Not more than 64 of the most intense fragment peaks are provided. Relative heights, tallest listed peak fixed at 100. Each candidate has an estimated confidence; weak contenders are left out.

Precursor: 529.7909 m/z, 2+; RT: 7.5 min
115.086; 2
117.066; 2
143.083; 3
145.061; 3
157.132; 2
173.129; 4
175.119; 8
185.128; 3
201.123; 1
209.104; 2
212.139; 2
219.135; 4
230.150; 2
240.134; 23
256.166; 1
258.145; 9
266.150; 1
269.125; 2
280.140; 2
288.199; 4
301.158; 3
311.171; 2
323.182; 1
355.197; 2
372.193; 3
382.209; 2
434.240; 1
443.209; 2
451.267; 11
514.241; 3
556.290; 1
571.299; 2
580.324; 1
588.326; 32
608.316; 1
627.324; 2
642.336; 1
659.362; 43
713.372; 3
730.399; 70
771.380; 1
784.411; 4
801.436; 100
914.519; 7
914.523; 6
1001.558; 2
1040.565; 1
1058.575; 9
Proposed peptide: GSIAAAHYIR 99%
Elemental formula: C47H75N15O13; Error: +0.3 ppm; Bonds covered: 9 of 9; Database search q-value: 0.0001; Stretches of unproven order: none
Identified fragments:
115.086	AA-CO internal
117.066	a2
143.083	AA internal
145.061	b2
157.132	IA-CO internal
173.129	SI-CO internal
175.119	y1
185.128	IA internal
201.123	SI internal
209.104	AH internal
230.150	a3
240.134	b3-H2O
256.166	IAA internal
258.145	b3
280.140	AAH internal
288.199	y2
311.171	b4-H2O
382.209	b5-H2O
434.240	y3-NH3
451.267	y3
571.299	y4-NH3
580.324	a7
588.326	y4
608.316	b7
642.336	y5-NH3
659.362	y5
713.372	y6-NH3
730.399	y6
771.380	b8
784.411	y7-NH3
801.436	y7
914.519	y8
1001.558	y9
1058.575	parent

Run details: The protein sample was treated with trypsin for digestion.